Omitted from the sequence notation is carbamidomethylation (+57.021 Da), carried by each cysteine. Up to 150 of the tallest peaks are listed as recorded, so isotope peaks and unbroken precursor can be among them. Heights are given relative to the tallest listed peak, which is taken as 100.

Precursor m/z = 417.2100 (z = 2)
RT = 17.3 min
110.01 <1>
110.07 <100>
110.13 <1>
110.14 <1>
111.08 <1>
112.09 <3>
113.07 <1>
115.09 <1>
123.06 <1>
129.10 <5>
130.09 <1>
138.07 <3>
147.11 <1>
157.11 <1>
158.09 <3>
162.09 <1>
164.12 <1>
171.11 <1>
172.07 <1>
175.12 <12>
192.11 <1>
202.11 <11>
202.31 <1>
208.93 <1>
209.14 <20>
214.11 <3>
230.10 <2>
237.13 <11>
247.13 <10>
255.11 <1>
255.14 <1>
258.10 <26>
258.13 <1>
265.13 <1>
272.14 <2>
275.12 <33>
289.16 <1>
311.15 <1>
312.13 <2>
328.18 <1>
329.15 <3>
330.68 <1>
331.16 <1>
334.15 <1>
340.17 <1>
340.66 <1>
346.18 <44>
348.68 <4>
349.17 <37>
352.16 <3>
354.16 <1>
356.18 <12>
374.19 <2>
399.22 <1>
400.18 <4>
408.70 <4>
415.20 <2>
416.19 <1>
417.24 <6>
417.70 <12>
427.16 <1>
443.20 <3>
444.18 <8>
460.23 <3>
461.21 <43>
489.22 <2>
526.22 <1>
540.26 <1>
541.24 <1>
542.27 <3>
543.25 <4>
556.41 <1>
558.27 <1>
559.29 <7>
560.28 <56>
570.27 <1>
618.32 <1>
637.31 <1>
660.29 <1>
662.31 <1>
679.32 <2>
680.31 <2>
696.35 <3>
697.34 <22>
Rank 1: HHVNGNR
Match confidence: 99%
Molecular formula: C33H52N16O10
Mass error: +0.3 ppm
From protein: Mitochondrial peptide methionine sulfoxide reductase (MSRA, Q9UJ68)
Taxon: Homo sapiens
Measured neutral mass: 832.405 Da
Fragment matches: {"175.12": "y1", "289.16": "y2", "346.18": "y3", "460.23": "y4", "559.29": "y5", "696.35": "y6", "348.68": "y6(2+)", "275.12": "b2", "374.19": "b3", "157.11": "y1-H2O", "158.09": "y1-NH3", "272.14": "y2-NH3", "329.15": "y3-NH3", "443.20": "y4-NH3", "542.27": "y5-NH3", "679.32": "y6-NH3", "340.17": "y6-NH3(2+)", "356.18": "b3-H2O", "247.13": "a2", "408.70": "parent-NH3(2+)", "172.07": "int. NG", "209.14": "int. HV-CO", "237.13": "int. HV", "110.07": "immonium H", "112.09": "immonium R-NH3", "111.08": "immonium H isotope"}

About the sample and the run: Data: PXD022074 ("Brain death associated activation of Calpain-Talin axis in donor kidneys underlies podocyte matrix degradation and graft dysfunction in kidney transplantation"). The sample was sourced from Homo sapiens. Sample details: run type: fraction series; material: kidney cortex biopsy, pooled; fraction: gel slice 20. Proteolytic enzyme: trypsin. The instrument in this experiment was Q Exactive HF.